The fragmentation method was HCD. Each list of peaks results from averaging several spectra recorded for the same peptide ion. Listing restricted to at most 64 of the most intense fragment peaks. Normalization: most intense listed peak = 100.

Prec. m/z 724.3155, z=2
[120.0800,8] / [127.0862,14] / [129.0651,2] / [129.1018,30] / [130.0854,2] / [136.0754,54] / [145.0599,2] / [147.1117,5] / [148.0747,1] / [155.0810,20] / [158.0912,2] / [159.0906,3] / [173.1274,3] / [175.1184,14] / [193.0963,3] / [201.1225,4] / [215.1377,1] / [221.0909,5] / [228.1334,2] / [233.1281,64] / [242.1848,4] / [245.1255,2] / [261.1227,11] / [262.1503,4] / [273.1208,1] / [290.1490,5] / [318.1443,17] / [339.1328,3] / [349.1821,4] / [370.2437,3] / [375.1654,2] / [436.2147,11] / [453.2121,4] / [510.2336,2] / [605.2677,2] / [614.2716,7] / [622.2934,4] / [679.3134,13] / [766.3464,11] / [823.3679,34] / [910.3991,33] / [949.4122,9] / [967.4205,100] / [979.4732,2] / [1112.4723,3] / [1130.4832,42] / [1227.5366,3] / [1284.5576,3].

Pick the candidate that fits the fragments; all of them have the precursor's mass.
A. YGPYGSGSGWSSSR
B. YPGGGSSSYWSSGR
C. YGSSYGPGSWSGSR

Answer: A

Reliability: 0.99
Fragment assignments: [(127.0862, "internal-GP-CO"), (136.0754, "imm Y"), (145.0599, "internal-GS"), (155.0810, "internal-GP"), (158.0912, "y1-NH3+"), (159.0906, "imm W"), (175.1184, "y1+"), (193.0963, "a2+"), (221.0909, "b2+"), (233.1281, "internal-PY-CO"), (245.1255, "y2-NH3+"), (261.1227, "internal-PY"), (262.1503, "y2+"), (290.1490, "a3+"), (318.1443, "b3+"), (349.1821, "y3+"), (375.1654, "y7-NH3++"), (436.2147, "y4+"), (605.2677, "y5-NH3+"), (614.2716, "y12++"), (622.2934, "y5+"), (679.3134, "y6+"), (766.3464, "y7+"), (823.3679, "y8+"), (910.3991, "y9+"), (949.4122, "y10-H2O+"), (967.4205, "y10+"), (1112.4723, "y11-H2O+"), (1130.4832, "y11+"), (1227.5366, "y12+"), (1284.5576, "y13+")]